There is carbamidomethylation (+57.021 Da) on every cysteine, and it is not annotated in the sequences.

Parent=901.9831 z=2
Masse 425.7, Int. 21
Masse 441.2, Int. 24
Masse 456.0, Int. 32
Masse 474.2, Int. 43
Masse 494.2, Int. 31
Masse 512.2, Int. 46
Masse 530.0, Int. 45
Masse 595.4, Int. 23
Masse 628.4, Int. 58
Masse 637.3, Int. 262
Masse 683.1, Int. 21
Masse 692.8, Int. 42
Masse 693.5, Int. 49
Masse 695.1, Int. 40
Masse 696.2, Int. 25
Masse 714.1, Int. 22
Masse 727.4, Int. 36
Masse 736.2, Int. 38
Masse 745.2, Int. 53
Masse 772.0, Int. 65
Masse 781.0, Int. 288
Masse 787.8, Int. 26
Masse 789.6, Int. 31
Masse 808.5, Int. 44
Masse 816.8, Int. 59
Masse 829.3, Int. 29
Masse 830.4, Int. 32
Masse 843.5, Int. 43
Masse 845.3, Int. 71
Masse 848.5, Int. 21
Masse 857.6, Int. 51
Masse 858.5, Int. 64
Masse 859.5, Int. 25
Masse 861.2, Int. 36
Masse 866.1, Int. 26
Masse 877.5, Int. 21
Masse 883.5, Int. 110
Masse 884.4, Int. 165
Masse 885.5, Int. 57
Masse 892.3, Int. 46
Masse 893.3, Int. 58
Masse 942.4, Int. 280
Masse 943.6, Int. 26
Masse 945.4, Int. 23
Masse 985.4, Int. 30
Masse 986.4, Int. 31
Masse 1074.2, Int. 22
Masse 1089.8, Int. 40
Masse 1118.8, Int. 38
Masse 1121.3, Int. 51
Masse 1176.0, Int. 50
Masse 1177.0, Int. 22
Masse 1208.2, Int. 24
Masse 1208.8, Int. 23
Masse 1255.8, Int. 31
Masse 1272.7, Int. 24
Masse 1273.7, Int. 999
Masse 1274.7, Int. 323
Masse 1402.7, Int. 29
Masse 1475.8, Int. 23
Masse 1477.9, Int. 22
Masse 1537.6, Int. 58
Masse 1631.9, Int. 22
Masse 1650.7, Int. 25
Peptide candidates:
- IEASEPSFPLHESILK(+6.02), 99%
Modifications: a heavy SILAC label on K16
Elemental formula: C76[13C]6H129N19O26
Calculated monoisotopic mass: 1801.9557 Da
Mass error: -2.3 ppm
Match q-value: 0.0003
Protein's organism: Mus musculus
Matched peaks:
m/z 1273.7: y11
m/z 1274.7: y11 isotope
m/z 781.0: y14++
m/z 942.4: y8
m/z 637.3: y11++
m/z 1537.6: b14
m/z 512.2: b5-H2O
m/z 530.0: b5
m/z 861.2: b8
m/z 1402.7: y12
m/z 1650.7: b15
m/z 595.4: y5
m/z 714.1: b7

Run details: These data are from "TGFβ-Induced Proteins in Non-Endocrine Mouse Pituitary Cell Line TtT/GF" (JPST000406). Source organism: Mus musculus. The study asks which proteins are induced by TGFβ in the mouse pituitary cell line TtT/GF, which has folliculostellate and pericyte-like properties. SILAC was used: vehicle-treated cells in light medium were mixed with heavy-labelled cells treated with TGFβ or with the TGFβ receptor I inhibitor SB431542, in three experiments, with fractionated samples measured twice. Sample details: strain: TtT/GF; material: cultured cells; silac mix: vehicle (light) and TGFβ (heavy); fraction: fraction 5. Protease used: trypsin. What were the spectra measured on? LTQ Orbitrap. Fragment tolerance: 0.5 m/z.